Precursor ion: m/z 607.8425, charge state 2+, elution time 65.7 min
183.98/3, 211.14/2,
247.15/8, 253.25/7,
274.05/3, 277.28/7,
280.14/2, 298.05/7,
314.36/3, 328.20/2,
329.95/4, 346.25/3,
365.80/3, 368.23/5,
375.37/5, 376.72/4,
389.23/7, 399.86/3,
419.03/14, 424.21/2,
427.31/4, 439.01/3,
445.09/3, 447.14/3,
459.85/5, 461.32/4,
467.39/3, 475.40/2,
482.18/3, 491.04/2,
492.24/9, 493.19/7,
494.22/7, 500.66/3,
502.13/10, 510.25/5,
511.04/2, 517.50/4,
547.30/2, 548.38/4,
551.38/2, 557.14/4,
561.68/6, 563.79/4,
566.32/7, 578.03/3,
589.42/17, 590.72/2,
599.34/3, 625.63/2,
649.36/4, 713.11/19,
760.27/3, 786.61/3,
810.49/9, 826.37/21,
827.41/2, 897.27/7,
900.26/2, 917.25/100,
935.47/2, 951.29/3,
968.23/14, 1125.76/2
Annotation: 917.25 is y9, 826.37 is b8, 713.11 is b7, 968.23 is b10, 502.13 is y5, 247.15 is y2, 298.05 is b3, 897.27 is b9, 389.23 is y4, 566.32 is b6, 649.36 is y6, 951.29 is b10-NH3, 900.26 is y9-NH3, 424.21 is a5, 280.14 is b3-H2O, 827.41 is b8 isotope
Peptide call: IALPGNFLAADL
How sure: 99%
Not ruled out: none
Mods: none
Theoretical neutral mass: 1213.6707 Da
Mass error: -0.2 ppm
Cleavages seen: 6 of 11
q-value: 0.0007
Protein match: Anamorsin homolog 2 (Os04g0682050, Q7XPW7)
Species: Oryza sativa
Precursor neutral mass: 1213.670 Da

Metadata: Sample species: Oryza sativa. Tryptic digests of cultured rice cell proteins, optionally fractionated by SCX or IEF; nanoLC-MS/MS on an LTQ Orbitrap hybrid ion trap-orbitrap. The sample: material: undifferentiated cultured cells; extract: tryptic digest; fraction: SCX flow-through. Digestion of the proteins employed trypsin. Spectra were recorded on LTQ Orbitrap using CID fragmentation. The fragment scans are low resolution (about ±0.5 m/z).